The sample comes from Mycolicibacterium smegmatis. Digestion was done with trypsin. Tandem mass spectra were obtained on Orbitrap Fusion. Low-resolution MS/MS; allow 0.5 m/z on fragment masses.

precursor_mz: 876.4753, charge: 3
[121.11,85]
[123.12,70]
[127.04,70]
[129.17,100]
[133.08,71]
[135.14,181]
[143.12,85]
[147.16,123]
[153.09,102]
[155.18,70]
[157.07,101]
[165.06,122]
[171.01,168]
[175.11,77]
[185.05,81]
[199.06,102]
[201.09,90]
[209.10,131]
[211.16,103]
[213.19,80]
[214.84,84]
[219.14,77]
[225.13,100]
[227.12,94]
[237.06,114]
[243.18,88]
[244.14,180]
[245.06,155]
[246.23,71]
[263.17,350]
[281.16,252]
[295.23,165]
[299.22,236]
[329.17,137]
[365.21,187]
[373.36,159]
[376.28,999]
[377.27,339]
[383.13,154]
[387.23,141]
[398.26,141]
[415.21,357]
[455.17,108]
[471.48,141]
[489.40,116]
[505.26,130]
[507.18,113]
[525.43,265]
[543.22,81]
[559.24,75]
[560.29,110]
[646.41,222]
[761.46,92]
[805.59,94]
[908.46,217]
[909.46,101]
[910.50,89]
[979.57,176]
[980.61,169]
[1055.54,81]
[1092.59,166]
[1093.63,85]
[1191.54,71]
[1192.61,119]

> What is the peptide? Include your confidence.
LEKPEAIENLEAVVLAFDAVMVAR
Reliability: 99%

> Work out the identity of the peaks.
* 299.22 = b5++
* 646.41 = y6
* 908.46 = y8
* 979.57 = y9
* 1092.59 = y10
* 909.46 = y8 iso1
* 157.07 = y1-H2O
* 225.13 = b2-H2O
* 761.46 = y7
* 243.18 = b2
* 1093.63 = y10 iso1
* 175.11 = y1

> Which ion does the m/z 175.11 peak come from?
Identity of m/z 175.11: y1 - the last residue (R), charge 1+.

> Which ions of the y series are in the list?
y1, y6, y7, y8, y9 and y10.

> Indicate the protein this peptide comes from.
Pyruvate kinase (pyk, I7GAS3), residues 219 to 242.

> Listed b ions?
b2 and b5.